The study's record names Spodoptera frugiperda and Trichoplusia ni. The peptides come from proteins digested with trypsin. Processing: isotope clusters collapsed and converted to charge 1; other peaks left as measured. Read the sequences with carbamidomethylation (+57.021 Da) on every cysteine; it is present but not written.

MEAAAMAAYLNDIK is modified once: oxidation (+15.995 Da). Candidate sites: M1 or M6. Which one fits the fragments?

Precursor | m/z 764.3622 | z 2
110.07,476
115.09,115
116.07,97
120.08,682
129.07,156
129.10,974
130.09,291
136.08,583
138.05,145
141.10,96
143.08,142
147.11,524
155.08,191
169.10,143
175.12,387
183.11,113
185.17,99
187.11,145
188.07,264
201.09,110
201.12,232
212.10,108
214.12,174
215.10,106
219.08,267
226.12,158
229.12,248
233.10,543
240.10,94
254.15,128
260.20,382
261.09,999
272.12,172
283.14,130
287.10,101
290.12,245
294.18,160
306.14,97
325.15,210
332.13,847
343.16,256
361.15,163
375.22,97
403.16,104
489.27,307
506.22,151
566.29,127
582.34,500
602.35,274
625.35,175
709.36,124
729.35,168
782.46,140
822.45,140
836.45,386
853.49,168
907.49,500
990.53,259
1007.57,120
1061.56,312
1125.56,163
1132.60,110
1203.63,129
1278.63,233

Result: site M6, MEAAAM[Oxidation]AAYLNDIK. Modification at M6 explains b2 at 261.09, b3 at 332.13 and y10 at 1125.56; modification at M1 does not.

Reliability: firm, 99%
Identified fragments:
129.10,y1-H2O
130.09,y1-NH3
136.08,Y immonium
147.11,y1
214.12,int AAA
233.10,a2
260.20,y2
261.09,b2
272.12,int EAA
290.12,int AAM[Oxidation]
306.14,int AAY
332.13,b3
343.16,int LND
361.15,int AAAM[Oxidation]
375.22,y3
403.16,b4
489.27,y4
506.22,int YLND
602.35,y5
836.45,y7
907.49,y8
990.53,y9-CH4SO
1061.56,y10-CH4SO
1125.56,y10
1132.60,y11-CH4SO